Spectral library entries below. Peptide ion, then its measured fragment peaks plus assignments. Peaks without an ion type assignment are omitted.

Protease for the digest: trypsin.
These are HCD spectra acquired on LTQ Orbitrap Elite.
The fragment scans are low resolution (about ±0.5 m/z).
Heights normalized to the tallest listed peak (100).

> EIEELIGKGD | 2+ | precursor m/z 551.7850
861.51 16 y8+ M+1
860.44 40 y8+
732.47 8 y7+ M+1
731.44 24 y7+
603.40 8 y6+ M+1
602.39 28 y6+
596.31 17 b5-H2O+
501.21 10 b4+
490.26 14 y5+ M+1
489.31 53 y5+
483.25 36 b4-H2O+
377.17 11 y4+ M+1
376.16 100 y4+
372.20 22 b3+
354.20 29 b3-H2O+
319.22 15 y3+
243.14 25 b2+
225.12 22 b2-H2O+
215.11 78 a2+
191.07 8 y2+
173.12 16 y2-H2O+
Certainty: firm

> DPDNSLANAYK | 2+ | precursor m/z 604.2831
995.56 56 y9+
881.49 22 y8+ M+1
880.52 55 y8+
766.39 52 y7+
679.41 41 y6+
566.35 68 y5+
547.04 87 y10++
529.20 36 b5+
495.24 29 y4+
442.19 26 b4+
381.21 24 y3+
328.10 49 b3+
310.18 46 y2+
213.08 59 b2+
185.14 100 a2+
147.07 55 y1+
136.09 39 imm(Y)
129.15 35 y1-H2O+
Certainty: firm

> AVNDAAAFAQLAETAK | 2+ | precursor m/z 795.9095
1306.81 21 y13+
1191.72 43 y12+
1121.65 43 y11+ M+1
1120.71 89 y11+
1050.61 62 y10+ M+1
1049.64 98 y10+
979.56 41 y9+ M+1
978.60 100 y9+
831.48 66 y8+
787.09 31 p-H2O++
760.53 35 y7+
743.39 25 b8-NH3+
632.40 36 y6+
520.47 22 y5+ M+1
519.34 59 y5+
514.31 25 a6+
471.25 20 b5+
448.22 33 y4+
443.23 30 a5+
400.22 38 b4+
383.24 22 b4-NH3+
319.16 24 y3+
285.12 28 b3+
171.04 46 b2+
143.09 52 a2+
Certainty: firm